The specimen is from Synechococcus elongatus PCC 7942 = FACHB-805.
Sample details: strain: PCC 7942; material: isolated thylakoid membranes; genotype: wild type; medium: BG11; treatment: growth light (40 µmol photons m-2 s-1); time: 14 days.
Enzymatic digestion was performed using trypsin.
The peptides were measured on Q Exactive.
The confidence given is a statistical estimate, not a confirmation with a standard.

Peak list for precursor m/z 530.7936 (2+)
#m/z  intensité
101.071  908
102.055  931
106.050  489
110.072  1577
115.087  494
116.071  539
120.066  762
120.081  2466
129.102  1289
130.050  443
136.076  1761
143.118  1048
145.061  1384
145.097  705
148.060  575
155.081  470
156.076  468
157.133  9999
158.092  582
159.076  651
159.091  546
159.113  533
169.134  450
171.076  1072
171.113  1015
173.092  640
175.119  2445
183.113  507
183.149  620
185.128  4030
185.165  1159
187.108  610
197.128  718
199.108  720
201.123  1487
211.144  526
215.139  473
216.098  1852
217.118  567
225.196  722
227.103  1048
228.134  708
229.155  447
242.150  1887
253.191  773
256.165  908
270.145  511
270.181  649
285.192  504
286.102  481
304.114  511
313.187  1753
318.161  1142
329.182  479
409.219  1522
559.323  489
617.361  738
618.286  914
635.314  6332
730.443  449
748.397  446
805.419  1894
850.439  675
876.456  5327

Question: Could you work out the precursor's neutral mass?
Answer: 1059.573 Da, the result of (m/z minus 1.00728) times 2.

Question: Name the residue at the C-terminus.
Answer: Arginine (R)

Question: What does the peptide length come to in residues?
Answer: Number of residues: 10.

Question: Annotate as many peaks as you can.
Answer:
  157.133 a2
  635.314 y5
  876.456 y8
  185.128 b2
  120.081 imm F
  175.119 y1
  805.419 y7
  242.150 int. IAG
  313.187 b4
  409.219 y3
  318.161 y5^2
  143.118 int. GL-CO
  227.103 int. PE
  171.113 int. GL
  102.055 imm E
  618.286 y5-NH3
  256.165 b3
  199.108 int. PE-CO
  183.149 int. LP-CO
  158.092 y1-NH3
  211.144 int. LP
  285.192 a4
  748.397 y6

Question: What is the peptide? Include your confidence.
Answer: AIAGLPESFR (prob. 99%)

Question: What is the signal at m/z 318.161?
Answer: Ion: y5^2. m/z: 318.161. Corresponds to the last 5 residues (PESFR), charge 2+.

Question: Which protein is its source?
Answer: Sigma-24 (FecI-like) (Synpcc7942_1923, Q31LW6), residues 160 to 169.

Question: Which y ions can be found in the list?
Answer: y1, y3, y5, y6, y7 and y8.